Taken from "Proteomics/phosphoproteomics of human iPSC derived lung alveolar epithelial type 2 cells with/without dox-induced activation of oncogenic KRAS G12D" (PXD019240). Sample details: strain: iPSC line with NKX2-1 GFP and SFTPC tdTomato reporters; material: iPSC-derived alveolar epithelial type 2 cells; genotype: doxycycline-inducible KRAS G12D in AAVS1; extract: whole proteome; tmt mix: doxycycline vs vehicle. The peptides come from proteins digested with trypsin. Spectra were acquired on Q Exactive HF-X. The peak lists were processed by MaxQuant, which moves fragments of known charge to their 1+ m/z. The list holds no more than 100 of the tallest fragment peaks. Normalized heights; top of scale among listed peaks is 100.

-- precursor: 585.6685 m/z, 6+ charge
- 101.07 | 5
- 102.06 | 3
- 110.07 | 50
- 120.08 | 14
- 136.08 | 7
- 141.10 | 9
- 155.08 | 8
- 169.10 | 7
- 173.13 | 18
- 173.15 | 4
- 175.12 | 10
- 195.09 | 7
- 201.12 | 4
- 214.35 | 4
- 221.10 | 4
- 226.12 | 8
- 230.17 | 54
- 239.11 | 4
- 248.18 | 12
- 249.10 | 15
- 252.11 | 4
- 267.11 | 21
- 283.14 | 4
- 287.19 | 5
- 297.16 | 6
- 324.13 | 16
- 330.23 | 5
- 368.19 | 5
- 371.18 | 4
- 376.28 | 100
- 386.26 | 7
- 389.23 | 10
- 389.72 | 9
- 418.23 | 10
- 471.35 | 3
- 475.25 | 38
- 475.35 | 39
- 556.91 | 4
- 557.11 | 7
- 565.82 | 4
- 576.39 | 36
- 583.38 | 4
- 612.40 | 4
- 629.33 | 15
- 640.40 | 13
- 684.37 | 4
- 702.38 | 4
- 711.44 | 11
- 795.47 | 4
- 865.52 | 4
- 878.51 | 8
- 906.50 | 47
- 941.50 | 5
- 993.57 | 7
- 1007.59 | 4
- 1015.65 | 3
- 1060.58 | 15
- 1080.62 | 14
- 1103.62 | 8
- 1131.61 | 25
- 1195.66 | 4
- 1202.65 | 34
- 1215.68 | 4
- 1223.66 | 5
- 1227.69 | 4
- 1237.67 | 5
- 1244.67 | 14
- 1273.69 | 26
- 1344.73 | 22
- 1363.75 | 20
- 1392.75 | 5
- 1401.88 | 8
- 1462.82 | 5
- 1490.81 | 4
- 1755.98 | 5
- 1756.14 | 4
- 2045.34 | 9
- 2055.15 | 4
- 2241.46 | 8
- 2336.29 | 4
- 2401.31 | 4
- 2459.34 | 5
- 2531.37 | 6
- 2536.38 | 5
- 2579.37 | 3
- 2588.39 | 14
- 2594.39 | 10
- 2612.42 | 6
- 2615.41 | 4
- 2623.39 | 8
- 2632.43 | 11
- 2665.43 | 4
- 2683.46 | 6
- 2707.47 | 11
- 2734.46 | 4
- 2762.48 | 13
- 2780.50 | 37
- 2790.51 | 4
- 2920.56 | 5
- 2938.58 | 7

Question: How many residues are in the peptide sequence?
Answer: It contains 30 residues.

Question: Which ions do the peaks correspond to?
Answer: y1 +K[TMT6plex] = 376.28; y2 +V = 475.35; y3 +T = 576.39; b2 +[Acetyl]-SH = 267.11; b3 +G = 324.13; b5++ +PK[TMT6plex] = 389.72; b6 +Q = 906.50; b8 +PG = 1060.58; b9 +A = 1131.61; b10 +A = 1202.65; b11 +A = 1273.69; b12 +A = 1344.73; b18 = 2055.15; b22++ = 1237.67; b23 +G = 2531.37; b24 +G = 2588.39; b2-H2O = 249.10; a1 = 102.06; a2 = 239.11; a6 = 878.51; a9 = 1103.62; AP-CO internal = 141.10; GP internal = 155.08; AP internal = 169.10; VT-CO internal = 173.13; HG internal = 195.09; VT internal = 201.12; QP internal = 226.12; HGG internal = 252.11; QPG internal = 283.14; PGAA internal = 297.16; PGAAA internal = 368.19; PK[TMT6plex]Q internal = 583.38; GPK[TMT6plex]Q internal = 640.40; PAGGK[TMT6plex]A internal = 711.44; Imm-Q = 101.07; Imm-H = 110.07; Imm-F = 120.08; intact tag = 230.17

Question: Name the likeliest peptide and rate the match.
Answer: [Acetyl]-SHGPK[TMT6plex]QPGAAAAPAGGK[TMT6plex]APGQHGGFVVTVK[TMT6plex]
Estimated confidence: 0.99
Close rivals: none close

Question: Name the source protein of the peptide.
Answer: SWI/SNF-related matrix-associated actin-dependent regulator of chromatin subfamily E member 1-related (HMG20B, Q9P0W2), residues 2 to 31.

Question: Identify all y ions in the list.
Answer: y1, y2 and y3.